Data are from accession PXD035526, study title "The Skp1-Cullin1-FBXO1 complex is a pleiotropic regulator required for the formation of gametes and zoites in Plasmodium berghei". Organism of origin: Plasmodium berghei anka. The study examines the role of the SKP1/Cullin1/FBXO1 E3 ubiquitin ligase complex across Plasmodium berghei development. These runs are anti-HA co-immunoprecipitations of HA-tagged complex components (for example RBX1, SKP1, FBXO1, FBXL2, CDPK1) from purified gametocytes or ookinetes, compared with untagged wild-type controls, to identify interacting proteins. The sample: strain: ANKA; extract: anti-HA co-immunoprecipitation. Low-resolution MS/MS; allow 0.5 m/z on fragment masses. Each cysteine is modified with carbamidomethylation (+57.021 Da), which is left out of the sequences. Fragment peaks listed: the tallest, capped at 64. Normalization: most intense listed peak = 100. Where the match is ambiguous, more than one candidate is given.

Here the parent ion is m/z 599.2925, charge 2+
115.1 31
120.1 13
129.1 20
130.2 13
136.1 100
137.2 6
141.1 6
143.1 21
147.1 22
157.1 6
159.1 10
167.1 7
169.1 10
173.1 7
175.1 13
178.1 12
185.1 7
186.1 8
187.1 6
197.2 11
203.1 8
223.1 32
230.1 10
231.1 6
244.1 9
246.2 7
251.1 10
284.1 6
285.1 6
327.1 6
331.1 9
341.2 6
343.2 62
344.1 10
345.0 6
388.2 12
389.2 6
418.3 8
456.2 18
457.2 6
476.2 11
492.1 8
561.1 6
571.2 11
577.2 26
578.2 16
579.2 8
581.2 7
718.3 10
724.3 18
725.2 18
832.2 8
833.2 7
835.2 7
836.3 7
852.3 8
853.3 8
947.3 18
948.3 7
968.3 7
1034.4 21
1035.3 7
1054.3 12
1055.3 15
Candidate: YSN[Deamidated]NFDIPVK, probability 0.60 / YSNN[Deamidated]FDIPVK, probability 0.40
These differ only in where the modification sits.
Observed mass: 1196.570 Da
Matched peaks, taking the likeliest candidate:
| m/z | ion |
|---|---|
| 120.1 | imm. F |
| 147.1 | y1 |
| 223.1 | a2 |
| 246.2 | y2 |
| 251.1 | b2 |
| 343.2 | y3 |
| 456.2 | y4 |
| 457.2 | y4 isotope |
| 571.2 | y5 |
| 718.3 | y6 |
| 832.2 | y7 |
| 947.3 | y8 |
| 948.3 | y8 isotope |
| 1034.4 | y9 |
| 1035.3 | y9 isotope |